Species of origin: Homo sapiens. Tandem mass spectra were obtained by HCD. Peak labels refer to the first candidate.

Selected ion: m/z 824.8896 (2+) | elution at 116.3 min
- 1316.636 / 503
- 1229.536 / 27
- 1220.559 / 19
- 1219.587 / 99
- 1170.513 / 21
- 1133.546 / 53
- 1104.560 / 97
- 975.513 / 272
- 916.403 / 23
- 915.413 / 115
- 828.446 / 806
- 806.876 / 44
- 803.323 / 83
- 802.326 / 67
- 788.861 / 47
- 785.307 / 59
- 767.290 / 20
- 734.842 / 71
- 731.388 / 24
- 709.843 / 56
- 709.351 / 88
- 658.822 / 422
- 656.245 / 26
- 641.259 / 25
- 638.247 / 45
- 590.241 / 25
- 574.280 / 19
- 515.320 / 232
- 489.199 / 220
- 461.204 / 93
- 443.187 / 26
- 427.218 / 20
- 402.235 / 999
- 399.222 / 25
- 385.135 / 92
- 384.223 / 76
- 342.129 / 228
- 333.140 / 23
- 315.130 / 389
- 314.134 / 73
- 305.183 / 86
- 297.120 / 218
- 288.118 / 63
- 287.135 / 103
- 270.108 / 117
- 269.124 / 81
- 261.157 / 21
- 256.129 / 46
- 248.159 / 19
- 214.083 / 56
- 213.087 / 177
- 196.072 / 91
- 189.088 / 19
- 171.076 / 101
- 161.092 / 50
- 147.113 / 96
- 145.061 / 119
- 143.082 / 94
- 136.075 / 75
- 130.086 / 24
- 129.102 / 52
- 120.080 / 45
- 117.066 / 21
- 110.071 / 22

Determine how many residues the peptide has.
16 amino acid residues.

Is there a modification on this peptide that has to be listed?
No reportable modification.

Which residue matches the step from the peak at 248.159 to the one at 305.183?
For a gap of 57.024, the match is glycine (G), with residue mass 57.021.

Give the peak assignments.
y1 at 147.113, y2 at 248.159, y3 at 305.183, y4 at 402.235, y5 at 515.320, y7 at 731.388, y8 at 828.446, y9 at 975.513, y10 at 1104.560, y11 at 1219.587, y12 at 1316.636, y12 2+ at 658.822, y13 2+ at 709.351, b2 at 145.061, b4 at 333.140, y1-H2O at 129.102, y1-NH3 at 130.086, y4-H2O at 384.223, b3-H2O at 214.083, b4-H2O at 315.130, b7-H2O at 656.245, b8-H2O at 803.323, b12-H2O at 1229.536, a2 at 117.066, int. ST-CO at 161.092, int. ST-H2O at 171.076, int. ST at 189.088, int. PD at 213.087, int. PGT at 256.129, int. TPD at 314.134, int. PDE at 342.129, int. PTDI at 427.218, int. FPTD at 461.204, int. PDEF at 489.199, F immonium at 120.080

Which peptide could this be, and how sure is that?
* GSSTPDEFPTDIPGTK (confident, 99%)

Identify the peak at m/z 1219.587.
Identity of m/z 1219.587: y11 - the last 11 residues (DEFPTDIPGTK), charge 1+.

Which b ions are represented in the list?
b2 and b4.

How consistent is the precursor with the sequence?
A theoretical m/z of 824.8887 puts the error at +1.1 ppm.

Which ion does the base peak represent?
The peak at m/z 402.235 is the ion y4, which here means the last 4 residues (PGTK), charge 1+.